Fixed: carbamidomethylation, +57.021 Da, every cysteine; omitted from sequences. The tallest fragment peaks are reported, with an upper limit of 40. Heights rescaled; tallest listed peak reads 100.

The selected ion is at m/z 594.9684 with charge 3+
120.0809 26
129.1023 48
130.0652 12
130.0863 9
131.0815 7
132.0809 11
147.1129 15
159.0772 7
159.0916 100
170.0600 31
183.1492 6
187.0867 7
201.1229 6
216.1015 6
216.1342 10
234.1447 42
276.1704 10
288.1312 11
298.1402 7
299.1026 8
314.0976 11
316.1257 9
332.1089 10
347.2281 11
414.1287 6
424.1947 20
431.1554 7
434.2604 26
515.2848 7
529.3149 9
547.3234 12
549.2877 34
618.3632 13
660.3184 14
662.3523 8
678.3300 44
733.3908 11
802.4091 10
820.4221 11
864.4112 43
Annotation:
y1: 147.1129
y2: 234.1447
y3: 347.2281
y4: 434.2604
y5: 549.2877
y6: 678.3300
y7: 864.4112
b2: 159.0772
b5: 547.3234
b6: 618.3632
b7: 733.3908
b8: 820.4221
y1-H2O: 129.1023
y1-NH3: 130.0863
y2-H2O: 216.1342
y6-H2O: 660.3184
y7-NH3²⁺: 424.1947
b3-H2O: 288.1312
b5-H2O: 529.3149
b8-H2O: 802.4091
a2: 131.0815
internal SL: 201.1229
internal FK: 276.1704
internal EDS-H2O: 314.0976
internal EDS: 332.1089
internal WED: 431.1554
Imm-F: 120.0809
Imm-W: 159.0916
Interpretation: ASFKLADSVWEDSLSK (0.99)
Chemical formula: C80H123N19O27; Calculated monoisotopic mass: 1781.8836 Da; Matched intensity: 83%; Bond coverage: 12 of 15

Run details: Sample details: run type: standard. Ion dissociation was performed by HCD. Origin: chemical peptide synthesis.